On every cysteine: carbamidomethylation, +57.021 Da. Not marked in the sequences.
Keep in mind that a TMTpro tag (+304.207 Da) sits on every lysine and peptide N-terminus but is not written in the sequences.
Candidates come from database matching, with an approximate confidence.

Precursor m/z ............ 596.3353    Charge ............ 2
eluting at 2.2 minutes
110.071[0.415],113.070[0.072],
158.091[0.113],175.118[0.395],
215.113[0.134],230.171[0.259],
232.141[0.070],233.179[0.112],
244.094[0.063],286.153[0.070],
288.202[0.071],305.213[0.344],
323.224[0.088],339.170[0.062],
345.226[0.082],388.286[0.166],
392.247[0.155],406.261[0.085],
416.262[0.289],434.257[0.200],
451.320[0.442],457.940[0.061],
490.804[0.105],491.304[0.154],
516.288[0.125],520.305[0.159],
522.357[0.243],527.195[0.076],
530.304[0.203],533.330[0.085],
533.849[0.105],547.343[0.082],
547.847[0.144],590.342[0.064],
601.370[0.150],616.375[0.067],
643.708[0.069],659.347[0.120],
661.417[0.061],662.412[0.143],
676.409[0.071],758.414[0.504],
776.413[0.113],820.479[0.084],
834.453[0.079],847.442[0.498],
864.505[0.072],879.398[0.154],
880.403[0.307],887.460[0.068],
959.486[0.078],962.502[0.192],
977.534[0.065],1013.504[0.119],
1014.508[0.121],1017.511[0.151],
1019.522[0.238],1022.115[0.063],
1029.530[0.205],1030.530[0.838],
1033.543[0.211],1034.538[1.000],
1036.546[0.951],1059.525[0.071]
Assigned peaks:
175.118,y1
232.141,y2
345.226,y3
416.262,y4
659.347,y7
758.414,y8
434.257,b1
533.330,b2
590.342,b3
776.413,b5
847.442,b6
158.091,y1-NH3
215.113,y2-NH3
406.261,a1
244.094,internal GGE
305.213,tag ion
Possible sequences:
1. EVGGEALGR, very strong
Elemental formula: C44[13C]7H87N13[15N]2O17
Matched intensity: 26%
Cleavages seen: 7 of 8
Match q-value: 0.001
Measured neutral mass: 1190.656 Da
Residues the ladder does not order: G4-E5

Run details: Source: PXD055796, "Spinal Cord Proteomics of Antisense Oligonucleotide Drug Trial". Sample origin: Homo sapiens. Sample conditions: run type: fraction series; material: spinal cord tissue; extract: high-pH reversed-phase peptide fraction; fraction: 43. Protease used: trypsin. Note that the data were acquired on Orbitrap Astral with HCD fragmentation.